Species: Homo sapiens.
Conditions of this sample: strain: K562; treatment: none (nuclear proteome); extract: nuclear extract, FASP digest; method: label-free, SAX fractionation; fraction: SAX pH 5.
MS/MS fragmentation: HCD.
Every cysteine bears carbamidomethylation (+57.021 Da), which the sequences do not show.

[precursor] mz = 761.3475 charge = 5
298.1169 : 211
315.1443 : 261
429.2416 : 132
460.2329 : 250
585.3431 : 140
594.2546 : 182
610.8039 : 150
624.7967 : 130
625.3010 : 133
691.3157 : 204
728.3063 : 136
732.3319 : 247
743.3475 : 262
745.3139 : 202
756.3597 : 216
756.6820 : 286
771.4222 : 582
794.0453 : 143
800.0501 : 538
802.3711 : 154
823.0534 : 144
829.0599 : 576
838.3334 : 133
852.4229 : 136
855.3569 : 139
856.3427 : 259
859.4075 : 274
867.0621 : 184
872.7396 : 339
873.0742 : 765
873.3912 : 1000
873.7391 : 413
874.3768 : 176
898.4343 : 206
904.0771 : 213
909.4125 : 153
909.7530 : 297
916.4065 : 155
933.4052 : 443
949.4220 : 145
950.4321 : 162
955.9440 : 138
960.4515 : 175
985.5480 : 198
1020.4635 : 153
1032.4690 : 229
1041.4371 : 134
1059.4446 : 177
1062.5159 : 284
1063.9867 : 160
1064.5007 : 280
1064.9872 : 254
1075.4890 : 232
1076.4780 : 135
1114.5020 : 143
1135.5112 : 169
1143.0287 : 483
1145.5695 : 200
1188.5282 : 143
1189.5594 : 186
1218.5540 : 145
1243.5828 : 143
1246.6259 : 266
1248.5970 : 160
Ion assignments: {"y_22^3 isotope": 873.0742, "y_6": 771.4222, "y_21^3": 829.0599, "y_20^3": 800.0501, "y_19^2": 1143.0287, "y_22^3": 872.7396, "y_10": 1246.6259, "y_18^3": 743.3475, "b_9-NH3": 856.3427, "y_14^2": 898.4343, "b_8": 745.3139, "y_9": 1145.5695, "y_8": 985.5480, "b_10": 1059.4446, "y_17^2": 1063.9867, "y_16^2": 1020.4635, "y_18^2": 1114.5020, "y_5": 585.3431, "b_9-H2O": 855.3569, "y_15^2": 955.9440, "b_10-H2O": 1041.4371, "y_4": 429.2416}
Best hit: ASQGGTNEQWQMSLGTSEDHQHFTCTIWRPQGK
How sure: firm, 99%
Modified residues: only the fixed ones | Monoisotopic mass: 3801.7012 Da | Error: -0.0 ppm | Matched intensity: 40% | From protein: Myeloid-derived growth factor (MYDGF, Q969H8) | Residues: 68-100 | Precursor neutral mass: 3801.701 Da | Order not shown by the fragments: A1-E8, Q9-W10, H20-F23, T26-I27, P30-K33